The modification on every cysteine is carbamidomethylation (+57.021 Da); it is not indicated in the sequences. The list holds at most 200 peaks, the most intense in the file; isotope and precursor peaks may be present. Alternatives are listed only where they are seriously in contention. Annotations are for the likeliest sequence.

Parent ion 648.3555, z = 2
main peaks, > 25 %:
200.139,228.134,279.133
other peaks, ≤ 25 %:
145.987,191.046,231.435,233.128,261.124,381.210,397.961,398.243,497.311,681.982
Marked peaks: 279.13 = y2; 200.14 = a2; 228.13 = b2; 398.24 = b4; 497.31 = b5; 261.12 = y2-18; 381.21 = b4-17
Potential peptides:
  NIIGVIPYFPY (prob. 90%)
Mods: none; Calculated mass: 1294.6962 Da; Precursor mass error: +0.2 ppm; Explained intensity: 77%; Bonds covered: 4 of 10; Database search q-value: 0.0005; Protein match: Phosphoribosyl pyrophosphate synthase-associated protein 1 (PRPSAP1, Q14558); Organism: Homo sapiens; Observed mass: 1294.696 Da; Specificity: one end was not made by the enzyme; Order not shown by the fragments: N1-I2, I3-G4, I6-F9, P10-Y11

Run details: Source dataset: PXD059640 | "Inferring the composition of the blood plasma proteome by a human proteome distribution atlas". This one is from Homo sapiens. The enzyme used for digestion was trypsin. MS2 spectra: HCD, acquired on Q Exactive.